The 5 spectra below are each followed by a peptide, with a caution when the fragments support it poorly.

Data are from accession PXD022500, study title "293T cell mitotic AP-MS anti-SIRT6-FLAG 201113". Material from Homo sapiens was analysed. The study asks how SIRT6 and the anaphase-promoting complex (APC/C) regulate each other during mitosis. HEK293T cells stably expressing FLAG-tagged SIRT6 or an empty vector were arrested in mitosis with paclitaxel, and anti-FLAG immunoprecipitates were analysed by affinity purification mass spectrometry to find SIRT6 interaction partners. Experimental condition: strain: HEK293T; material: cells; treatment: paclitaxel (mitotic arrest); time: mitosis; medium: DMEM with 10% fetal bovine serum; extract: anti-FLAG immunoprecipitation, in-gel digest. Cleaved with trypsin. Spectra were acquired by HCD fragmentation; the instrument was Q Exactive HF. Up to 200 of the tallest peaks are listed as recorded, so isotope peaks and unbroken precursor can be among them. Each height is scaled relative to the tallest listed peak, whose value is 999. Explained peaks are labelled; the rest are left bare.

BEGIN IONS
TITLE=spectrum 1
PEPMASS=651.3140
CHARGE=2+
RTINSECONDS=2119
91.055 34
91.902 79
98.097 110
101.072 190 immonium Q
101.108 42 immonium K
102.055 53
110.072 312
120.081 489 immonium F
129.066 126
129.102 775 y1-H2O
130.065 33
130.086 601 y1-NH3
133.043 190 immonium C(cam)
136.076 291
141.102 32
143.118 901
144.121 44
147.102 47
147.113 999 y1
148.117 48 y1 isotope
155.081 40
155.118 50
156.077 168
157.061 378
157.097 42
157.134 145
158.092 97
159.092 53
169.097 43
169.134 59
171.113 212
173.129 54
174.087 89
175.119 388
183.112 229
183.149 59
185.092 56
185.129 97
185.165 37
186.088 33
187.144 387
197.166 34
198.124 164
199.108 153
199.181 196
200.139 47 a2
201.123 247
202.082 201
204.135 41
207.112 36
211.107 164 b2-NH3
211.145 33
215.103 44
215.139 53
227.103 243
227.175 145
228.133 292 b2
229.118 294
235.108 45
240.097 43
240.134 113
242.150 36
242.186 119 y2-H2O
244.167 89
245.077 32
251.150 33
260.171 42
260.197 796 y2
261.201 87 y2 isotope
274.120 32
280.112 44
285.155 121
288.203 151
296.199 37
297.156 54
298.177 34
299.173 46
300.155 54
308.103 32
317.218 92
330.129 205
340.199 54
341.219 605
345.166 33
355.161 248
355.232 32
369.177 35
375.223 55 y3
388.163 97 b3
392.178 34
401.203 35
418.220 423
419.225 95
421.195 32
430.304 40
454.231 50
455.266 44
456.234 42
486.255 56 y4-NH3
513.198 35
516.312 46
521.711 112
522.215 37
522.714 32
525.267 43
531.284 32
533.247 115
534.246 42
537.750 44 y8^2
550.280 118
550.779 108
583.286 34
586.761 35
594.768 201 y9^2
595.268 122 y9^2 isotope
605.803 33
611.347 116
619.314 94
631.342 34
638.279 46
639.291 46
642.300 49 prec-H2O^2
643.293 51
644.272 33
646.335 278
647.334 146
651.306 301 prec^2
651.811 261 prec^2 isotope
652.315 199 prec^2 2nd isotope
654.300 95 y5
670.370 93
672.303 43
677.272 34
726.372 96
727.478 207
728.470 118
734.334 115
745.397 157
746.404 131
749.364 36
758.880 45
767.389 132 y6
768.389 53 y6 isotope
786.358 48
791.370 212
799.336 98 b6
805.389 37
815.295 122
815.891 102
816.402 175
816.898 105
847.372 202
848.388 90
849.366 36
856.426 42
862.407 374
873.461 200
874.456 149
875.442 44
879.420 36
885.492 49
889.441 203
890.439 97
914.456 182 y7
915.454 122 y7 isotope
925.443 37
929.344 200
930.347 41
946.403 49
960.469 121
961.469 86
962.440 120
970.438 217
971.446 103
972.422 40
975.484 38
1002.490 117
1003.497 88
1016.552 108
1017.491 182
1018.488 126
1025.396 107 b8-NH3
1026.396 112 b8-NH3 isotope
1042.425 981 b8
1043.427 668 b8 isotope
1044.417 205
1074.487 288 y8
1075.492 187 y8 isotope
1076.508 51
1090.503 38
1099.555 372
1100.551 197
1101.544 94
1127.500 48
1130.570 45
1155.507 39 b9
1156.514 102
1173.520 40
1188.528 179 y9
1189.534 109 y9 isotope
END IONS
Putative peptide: LNC[Carbamidomethyl]FLEQDLK with a sodium ion in place of a proton (+21.982 Da) (unlocalised) 90%
Precursor neutral mass: 1300.613 Da

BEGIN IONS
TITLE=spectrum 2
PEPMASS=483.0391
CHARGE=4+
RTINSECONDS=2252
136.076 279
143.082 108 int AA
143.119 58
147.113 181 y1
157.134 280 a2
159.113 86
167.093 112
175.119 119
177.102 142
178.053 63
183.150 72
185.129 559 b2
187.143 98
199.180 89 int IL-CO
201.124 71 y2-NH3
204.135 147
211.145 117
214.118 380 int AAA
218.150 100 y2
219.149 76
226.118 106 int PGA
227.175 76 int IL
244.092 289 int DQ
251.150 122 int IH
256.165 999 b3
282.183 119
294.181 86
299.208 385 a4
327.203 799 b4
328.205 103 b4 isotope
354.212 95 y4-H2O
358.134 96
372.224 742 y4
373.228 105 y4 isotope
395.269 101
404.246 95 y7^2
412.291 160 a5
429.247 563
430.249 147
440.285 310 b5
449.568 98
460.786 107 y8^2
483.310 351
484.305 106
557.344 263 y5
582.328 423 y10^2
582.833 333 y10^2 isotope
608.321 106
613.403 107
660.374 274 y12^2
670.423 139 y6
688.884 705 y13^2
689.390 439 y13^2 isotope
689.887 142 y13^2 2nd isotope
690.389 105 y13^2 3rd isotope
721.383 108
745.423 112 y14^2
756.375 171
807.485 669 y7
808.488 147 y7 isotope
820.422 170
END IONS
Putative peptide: LAAAILGGVDQIHIK[Carbamidomethyl]PGAK 70%
Precursor neutral mass: 1928.127 Da

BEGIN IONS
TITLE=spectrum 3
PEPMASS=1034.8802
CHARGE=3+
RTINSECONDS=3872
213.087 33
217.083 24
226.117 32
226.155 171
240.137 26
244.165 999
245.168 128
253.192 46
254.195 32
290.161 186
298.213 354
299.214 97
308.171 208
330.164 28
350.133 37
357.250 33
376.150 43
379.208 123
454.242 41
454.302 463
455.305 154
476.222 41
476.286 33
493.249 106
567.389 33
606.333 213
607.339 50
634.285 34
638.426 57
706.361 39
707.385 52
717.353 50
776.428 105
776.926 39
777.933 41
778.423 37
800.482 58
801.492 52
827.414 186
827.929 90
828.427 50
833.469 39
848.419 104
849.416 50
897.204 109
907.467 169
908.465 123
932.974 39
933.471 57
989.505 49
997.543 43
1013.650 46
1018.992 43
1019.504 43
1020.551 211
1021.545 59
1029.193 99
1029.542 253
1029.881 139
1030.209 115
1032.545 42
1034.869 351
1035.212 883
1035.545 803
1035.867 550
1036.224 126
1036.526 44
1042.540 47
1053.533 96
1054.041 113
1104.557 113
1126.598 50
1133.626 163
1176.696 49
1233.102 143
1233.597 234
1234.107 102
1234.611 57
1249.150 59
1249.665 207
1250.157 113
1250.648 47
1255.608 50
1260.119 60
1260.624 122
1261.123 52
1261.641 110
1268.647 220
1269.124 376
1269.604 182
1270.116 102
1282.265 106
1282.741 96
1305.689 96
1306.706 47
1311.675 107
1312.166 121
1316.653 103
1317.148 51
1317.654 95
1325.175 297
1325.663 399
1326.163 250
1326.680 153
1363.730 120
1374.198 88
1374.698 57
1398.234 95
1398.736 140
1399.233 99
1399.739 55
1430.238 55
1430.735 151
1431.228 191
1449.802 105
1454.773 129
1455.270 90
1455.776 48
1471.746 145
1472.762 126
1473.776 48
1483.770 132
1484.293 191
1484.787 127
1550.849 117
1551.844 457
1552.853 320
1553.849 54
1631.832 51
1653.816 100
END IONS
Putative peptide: not identified
Precursor neutral mass: 3101.619 Da

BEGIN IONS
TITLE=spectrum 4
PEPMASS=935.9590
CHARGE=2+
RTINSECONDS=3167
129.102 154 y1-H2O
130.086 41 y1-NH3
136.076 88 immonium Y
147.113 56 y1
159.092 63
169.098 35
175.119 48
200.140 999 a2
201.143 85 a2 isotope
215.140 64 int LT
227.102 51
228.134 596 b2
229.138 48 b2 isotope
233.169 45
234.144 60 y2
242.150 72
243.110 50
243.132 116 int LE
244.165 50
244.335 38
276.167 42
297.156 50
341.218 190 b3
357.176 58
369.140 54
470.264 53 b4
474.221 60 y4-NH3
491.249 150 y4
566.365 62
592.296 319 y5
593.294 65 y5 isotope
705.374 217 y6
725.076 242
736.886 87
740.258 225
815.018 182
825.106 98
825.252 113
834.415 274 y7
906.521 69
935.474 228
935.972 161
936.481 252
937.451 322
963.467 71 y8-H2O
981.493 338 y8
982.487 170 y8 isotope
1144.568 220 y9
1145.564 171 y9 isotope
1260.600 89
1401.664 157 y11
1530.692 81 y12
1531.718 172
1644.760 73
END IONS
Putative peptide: [Carbamidomethyl]-GLLEEQYFELTQESK 70%
Precursor neutral mass: 1869.903 Da

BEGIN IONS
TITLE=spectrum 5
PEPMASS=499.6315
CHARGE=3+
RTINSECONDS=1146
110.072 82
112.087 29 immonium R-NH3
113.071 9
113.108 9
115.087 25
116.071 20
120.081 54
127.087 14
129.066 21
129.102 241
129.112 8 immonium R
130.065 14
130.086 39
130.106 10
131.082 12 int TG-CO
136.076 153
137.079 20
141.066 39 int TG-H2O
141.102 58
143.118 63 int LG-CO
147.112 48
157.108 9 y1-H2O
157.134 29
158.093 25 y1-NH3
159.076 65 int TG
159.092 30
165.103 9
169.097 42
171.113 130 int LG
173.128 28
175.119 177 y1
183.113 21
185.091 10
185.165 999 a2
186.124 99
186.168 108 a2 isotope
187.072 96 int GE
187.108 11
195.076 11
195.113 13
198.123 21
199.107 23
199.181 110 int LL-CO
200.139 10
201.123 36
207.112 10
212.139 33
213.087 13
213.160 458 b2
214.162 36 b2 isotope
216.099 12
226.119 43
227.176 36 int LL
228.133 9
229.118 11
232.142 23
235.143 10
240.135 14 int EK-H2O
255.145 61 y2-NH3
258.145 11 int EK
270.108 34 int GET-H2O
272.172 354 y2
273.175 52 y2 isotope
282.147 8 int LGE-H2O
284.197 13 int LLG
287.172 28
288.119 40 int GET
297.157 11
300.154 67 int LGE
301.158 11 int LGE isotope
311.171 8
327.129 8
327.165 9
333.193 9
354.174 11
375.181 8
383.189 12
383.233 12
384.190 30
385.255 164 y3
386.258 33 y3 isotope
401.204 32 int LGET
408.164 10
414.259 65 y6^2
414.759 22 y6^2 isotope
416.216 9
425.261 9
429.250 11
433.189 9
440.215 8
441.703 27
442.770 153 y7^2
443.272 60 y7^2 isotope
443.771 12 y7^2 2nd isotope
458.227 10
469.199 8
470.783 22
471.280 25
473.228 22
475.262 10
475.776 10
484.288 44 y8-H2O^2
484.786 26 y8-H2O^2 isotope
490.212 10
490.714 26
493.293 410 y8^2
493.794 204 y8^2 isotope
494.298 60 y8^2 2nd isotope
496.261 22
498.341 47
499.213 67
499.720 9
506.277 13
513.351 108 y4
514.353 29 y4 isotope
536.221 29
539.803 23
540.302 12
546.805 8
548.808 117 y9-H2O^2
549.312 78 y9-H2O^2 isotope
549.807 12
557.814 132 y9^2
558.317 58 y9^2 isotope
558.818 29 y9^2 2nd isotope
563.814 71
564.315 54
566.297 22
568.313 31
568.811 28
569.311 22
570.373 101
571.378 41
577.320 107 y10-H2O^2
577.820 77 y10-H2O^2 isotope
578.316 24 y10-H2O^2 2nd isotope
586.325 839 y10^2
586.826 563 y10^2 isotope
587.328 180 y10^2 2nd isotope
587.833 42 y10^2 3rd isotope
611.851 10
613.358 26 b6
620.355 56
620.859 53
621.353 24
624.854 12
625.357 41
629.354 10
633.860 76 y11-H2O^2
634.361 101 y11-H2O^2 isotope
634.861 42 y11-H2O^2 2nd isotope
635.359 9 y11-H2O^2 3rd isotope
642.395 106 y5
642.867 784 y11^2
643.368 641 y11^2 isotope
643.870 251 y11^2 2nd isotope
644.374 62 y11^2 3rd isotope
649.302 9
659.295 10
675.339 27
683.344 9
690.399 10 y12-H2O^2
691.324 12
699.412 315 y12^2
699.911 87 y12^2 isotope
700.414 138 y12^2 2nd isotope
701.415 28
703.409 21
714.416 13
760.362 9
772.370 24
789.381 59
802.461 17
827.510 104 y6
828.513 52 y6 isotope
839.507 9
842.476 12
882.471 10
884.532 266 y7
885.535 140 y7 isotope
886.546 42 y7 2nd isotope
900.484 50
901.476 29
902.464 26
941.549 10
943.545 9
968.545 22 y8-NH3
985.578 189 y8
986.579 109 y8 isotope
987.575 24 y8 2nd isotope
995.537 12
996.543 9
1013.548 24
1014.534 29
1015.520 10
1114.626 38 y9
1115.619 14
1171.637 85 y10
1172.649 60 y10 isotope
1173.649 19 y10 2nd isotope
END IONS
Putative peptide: VLLGETGK[Carbamidomethyl]EKLPR 65% or VLLGETGKEK[Carbamidomethyl]LPR 5%
Precursor neutral mass: 1495.873 Da